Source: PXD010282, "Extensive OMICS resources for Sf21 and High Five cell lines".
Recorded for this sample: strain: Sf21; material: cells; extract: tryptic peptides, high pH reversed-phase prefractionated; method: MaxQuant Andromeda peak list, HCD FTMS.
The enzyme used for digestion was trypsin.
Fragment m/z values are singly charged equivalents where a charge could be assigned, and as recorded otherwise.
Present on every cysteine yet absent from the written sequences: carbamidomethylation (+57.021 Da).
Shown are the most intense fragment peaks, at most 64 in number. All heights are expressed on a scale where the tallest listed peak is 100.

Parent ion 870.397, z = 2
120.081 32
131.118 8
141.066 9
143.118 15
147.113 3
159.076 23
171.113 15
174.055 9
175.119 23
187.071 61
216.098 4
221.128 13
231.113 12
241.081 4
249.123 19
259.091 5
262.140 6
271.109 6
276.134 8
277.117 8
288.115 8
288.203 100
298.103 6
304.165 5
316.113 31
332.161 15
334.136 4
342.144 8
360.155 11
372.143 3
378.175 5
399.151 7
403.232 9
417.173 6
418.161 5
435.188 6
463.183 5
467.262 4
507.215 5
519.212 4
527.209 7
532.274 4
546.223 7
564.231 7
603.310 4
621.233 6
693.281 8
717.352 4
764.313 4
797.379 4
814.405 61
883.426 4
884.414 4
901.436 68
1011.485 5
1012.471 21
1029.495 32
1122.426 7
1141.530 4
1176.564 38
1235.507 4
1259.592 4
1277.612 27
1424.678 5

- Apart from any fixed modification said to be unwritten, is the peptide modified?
  None to report.

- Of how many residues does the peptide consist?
  Length: 15 residues.

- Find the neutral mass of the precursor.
  With 1.00728 as the proton mass, (m/z − 1.00728) × 2 = 1738.779 Da.

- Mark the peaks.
  175.119: y1+ +R | 288.203: y2+ +I | 403.232: y3+ +D | 532.274: y4+ +E | 603.310: y5+ +A | 717.352: y6+ +N | 814.405: y7+ +P | 901.436: y8+ +S | 1029.495: y9+ +Q | 1176.564: y10+ +F | 1277.612: y11+ +T | 1424.678: y12+ +F | 187.071: b2+ +GE | 316.113: b3+ +E | 463.183: b4+ +F | 564.231: b5+ +T | 797.379: y7-NH3+ | 883.426: y8-H2O+ | 884.414: y8-NH3+ | 1011.485: y9-H2O+ | 1012.471: y9-NH3+ | 1259.592: y11-H2O+ | 298.103: b3-H2O+ | 546.223: b5-H2O+ | 693.281: b6-H2O+ | 159.076: a2+ | 435.188: a4+ | 216.098: internal QS | 221.128: internal FT-CO | 231.113: internal FT-H2O | 241.081: internal EE-H2O | 249.123: internal FT | 259.091: internal EE | 276.134: internal FQ | 277.117: internal EF | 527.209: internal PNAED | 120.081: immonium F

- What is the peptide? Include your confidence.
  GEEFTFQSPNAEDIR, confident, 99%

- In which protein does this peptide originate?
  Myosin-VIIa isoform X1 (LOC118273718, A0A9R0ENE9, Spodoptera frugiperda), residues 1530 to 1544 (shared; other genes: 3).

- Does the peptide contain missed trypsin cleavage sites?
  No missed cleavages.

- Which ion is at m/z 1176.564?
  The annotation at m/z 1176.564 is y10+, which stands for the last 10 residues (FQSPNAEDIR), charge 1+.